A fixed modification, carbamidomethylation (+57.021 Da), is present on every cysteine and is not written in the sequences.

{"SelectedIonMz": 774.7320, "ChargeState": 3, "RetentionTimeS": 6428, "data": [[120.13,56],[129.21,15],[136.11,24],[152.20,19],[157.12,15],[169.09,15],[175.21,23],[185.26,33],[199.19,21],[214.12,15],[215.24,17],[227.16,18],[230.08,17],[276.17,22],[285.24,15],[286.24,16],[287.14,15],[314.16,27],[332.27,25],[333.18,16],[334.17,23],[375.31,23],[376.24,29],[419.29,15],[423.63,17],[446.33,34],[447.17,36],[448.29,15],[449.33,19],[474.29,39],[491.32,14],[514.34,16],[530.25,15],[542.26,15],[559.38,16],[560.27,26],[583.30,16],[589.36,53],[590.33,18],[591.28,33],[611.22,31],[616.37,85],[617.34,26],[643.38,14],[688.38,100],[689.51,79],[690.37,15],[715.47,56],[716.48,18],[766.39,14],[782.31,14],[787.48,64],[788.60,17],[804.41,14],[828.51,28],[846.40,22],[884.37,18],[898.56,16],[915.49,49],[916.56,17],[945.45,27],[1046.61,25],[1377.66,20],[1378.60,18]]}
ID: IDM(ox)ALTQGVPSFMQVVDVVTR
Reliability: secure
PTMs: oxidation on M3; Chemical formula: C101H168N26O32S2; Intensity explained: 44%; Residues the ladder does not order: I1-M3, T6-G8, P10-F12
Fragment assignments:
120.13,imm(F)
157.12,y1-H2O
175.21,y1
276.17,y2
375.31,y3
376.24,b3
447.17,b4
448.29,b4 iso1
474.29,y4
542.26,b5-H2O
560.27,b5
589.36,y5
590.33,y5 iso1
643.38,b6-H2O
688.38,y6
787.48,y7
788.60,y7 iso1
846.40,b8
915.49,y8
916.56,y8 iso1
945.45,b9
1046.61,y9
1377.66,y12
1378.60,y12 iso1

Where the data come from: Sample conditions: organism: Salmonella enterica serovar Typhimurium; material: cells; medium: M9CA medium with glucose. Digest: trypsin. The data come from Orbitrap Fusion Lumos. Low-resolution MS/MS; allow 0.5 m/z on fragment masses.